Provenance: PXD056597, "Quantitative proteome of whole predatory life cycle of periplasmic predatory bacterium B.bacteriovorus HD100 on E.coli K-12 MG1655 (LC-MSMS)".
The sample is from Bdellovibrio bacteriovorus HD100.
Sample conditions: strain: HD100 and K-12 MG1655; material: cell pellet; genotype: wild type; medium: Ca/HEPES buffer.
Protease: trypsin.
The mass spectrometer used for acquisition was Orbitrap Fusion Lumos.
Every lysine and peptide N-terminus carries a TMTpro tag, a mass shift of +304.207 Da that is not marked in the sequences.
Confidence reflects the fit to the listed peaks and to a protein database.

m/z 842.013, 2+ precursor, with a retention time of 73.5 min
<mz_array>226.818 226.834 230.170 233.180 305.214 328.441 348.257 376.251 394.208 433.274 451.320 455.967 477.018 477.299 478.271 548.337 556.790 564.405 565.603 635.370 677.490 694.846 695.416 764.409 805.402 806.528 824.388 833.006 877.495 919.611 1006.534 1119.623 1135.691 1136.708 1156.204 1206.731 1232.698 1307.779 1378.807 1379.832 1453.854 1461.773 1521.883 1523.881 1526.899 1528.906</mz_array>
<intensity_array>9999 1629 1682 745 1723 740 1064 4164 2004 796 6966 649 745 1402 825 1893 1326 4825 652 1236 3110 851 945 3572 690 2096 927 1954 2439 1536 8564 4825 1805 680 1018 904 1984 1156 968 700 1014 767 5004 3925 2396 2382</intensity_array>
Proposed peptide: ATASELEILK, confident
Formula: C63[13C]14H133N13[15N]4O23 | Intensity explained: 56% | Bond coverage: 9 of 9 | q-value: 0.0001 | Organism: Bdellovibrio bacteriovorus | Residues the ladder does not order: none
Marked peaks:
305.214,intact tag
348.257,a1
376.251,b1
451.320,y1
477.299,b2
548.337,b3
564.405,y2
635.370,b4
677.490,y3
764.409,b5
806.528,y4
833.006,parent-H2O 2+
877.495,b6
919.611,y5
1006.534,b7
1119.623,b8
1135.691,y7
1206.731,y8
1232.698,b9
1307.779,y9